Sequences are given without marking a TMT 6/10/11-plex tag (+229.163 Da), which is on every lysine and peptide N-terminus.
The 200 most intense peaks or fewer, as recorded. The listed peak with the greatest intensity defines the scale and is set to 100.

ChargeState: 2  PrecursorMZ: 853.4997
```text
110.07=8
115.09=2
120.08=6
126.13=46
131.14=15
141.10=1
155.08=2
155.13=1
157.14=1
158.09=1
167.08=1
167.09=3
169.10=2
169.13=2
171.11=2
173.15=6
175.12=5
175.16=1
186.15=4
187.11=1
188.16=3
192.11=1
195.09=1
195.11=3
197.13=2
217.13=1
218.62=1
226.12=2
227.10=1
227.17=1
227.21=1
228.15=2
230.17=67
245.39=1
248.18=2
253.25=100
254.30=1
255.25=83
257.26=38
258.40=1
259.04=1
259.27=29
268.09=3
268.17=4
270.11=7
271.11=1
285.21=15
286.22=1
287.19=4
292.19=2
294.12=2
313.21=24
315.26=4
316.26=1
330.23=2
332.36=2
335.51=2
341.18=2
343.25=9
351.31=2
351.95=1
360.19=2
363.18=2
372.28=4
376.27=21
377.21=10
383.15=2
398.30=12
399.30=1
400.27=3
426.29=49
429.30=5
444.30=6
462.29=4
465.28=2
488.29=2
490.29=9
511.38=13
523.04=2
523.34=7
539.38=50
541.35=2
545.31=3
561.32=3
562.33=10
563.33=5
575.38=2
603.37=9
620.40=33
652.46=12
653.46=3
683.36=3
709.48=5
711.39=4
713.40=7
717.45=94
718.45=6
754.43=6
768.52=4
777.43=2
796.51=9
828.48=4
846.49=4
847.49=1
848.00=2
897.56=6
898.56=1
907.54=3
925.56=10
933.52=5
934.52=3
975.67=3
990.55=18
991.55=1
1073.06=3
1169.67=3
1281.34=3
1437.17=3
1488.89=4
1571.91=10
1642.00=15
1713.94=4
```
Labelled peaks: y1 376.27; y2 523.34; y3 620.40; y4 717.45; y5 846.49; y6 933.52; y7 990.55; b1 377.21; b2 490.29; b3 603.37; y5-H2O 828.48; b2-CH4SO 426.29; b3-CH4SO 539.38; b4-CH4SO 652.46; b5-CH4SO 709.48; b6-CH4SO 796.51; b7-CH4SO 925.56; a2 462.29; a3 575.38; imm(F) 120.08; cleaved tag 230.17; reporter 126.13; reporter 131.14; b4-CH4SO 13C 653.46; y4 13C 718.45; y5 13C 847.49; y7 13C 991.55
Potential peptides:
  M(+15.99)LIIGSEPPFK, probability 0.99
Molecular formula: C74[13C]8H134N14[15N]2O20S; Mass error: -2.4 ppm; Precursor neutral mass: 1704.985 Da; Order not shown by the fragments: none

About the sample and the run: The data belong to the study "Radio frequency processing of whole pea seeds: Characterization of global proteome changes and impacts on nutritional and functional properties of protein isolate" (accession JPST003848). Sample organism: Lathyrus oleraceus subsp. oleraceus. Sample details: material: seed protein isolate. The sample was digested using trypsin. The instrument in this experiment was Q Exactive.